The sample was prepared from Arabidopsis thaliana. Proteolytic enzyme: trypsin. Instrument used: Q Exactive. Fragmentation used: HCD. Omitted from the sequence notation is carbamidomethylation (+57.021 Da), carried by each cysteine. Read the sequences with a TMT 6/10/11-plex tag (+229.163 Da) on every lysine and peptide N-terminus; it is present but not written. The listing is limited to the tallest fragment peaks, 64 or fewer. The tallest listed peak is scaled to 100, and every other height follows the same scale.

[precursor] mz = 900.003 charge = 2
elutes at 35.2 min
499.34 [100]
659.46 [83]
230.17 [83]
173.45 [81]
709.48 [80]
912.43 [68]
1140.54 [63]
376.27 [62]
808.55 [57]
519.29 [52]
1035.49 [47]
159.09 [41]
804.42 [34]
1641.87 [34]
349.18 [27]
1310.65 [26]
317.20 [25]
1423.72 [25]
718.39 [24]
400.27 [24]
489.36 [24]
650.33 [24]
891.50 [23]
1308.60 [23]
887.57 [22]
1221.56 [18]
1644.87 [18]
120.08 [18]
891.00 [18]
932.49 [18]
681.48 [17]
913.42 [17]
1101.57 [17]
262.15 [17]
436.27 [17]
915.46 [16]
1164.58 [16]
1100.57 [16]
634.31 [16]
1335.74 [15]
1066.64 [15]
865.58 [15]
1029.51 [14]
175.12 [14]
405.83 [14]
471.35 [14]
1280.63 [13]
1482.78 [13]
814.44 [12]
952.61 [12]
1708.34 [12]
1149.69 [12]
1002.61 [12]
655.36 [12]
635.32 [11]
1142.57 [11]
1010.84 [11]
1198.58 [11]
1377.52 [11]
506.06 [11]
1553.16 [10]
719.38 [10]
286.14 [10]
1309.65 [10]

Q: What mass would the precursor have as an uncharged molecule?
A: Evaluating 2 × (m/z − 1.00728) gives 1797.991 Da.

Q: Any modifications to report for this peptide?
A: No.

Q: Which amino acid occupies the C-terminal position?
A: That is lysine (K).

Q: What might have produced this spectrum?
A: {"SFGEFDLDGLLK": 0.99}

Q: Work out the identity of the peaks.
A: y4 (659.46); intact tag (230.17); b6 (912.43); b8 (1140.54); y1 (376.27); b10 (1310.65); b1 (317.20); b11 (1423.72); y2 (489.36); b4 (650.33); p-H2O^2 isotope (891.50); y6 (887.57); immonium F (120.08); p-H2O^2 (891.00); a2 (436.27); y10 (1335.74); y2-H2O (471.35); y11 (1482.78); y7 (1002.61); int(LDG) (286.14)